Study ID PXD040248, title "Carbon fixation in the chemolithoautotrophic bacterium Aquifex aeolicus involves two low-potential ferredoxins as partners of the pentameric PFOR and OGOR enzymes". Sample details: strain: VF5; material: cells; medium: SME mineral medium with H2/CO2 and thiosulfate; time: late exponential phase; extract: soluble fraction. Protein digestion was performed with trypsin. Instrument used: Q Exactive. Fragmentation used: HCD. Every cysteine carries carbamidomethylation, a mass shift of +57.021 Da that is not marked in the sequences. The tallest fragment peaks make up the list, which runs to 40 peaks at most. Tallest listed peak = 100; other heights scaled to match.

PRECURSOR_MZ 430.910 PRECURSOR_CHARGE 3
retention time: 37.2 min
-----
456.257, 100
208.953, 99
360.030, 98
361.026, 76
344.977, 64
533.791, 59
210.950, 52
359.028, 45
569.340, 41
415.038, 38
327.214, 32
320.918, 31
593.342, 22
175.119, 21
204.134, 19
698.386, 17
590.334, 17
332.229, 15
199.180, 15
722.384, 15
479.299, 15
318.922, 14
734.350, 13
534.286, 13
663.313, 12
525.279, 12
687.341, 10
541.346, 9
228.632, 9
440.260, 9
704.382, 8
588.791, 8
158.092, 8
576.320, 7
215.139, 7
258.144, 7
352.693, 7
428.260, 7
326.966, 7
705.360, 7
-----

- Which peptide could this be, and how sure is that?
  - RVAELENFKGK	0.99

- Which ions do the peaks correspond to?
  y2 at 204.134; y3 at 332.229; y4 at 479.299; y5 at 593.342; y6 at 722.384; b3 at 327.214; b4 at 456.257; b4²⁺ at 228.632; b5 at 569.340; b6 at 698.386; y5-NH3 at 576.320; y6-NH3 at 705.360; y6-H2O²⁺ at 352.693; a4 at 428.260; a5 at 541.346